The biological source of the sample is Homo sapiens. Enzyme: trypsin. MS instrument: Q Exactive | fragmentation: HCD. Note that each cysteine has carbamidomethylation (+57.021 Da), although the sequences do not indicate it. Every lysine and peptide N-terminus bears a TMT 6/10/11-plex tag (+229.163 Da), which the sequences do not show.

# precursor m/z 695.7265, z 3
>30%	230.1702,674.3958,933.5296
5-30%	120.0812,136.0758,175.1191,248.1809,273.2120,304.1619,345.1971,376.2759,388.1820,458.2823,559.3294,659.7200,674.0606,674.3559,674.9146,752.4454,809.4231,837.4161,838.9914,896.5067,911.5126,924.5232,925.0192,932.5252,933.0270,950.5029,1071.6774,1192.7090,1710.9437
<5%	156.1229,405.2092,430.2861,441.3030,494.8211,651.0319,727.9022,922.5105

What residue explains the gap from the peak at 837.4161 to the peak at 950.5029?
Delta = 113.0868; match: leucine or isoleucine (L/I) (residue mass 113.0841).

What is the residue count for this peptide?
Residue count: 13.

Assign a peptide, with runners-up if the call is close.
DLTDYLM[+15.9949]KILTER
Match probability: 99%

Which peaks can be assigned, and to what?
136.0758: Imm-Y
175.1191: y1
230.1702: intact tag
304.1619: y2
345.1971: b1
388.1820: y3-NH3
405.2092: y3
430.2861: a2
458.2823: b2
494.8211: y6++
559.3294: b3
674.3559: b4
674.3958: p-CH4SO+++
727.9022: b8++
809.4231: a5
837.4161: b5
922.5105: a6
950.5029: b6
1071.6774: y7-CH4SO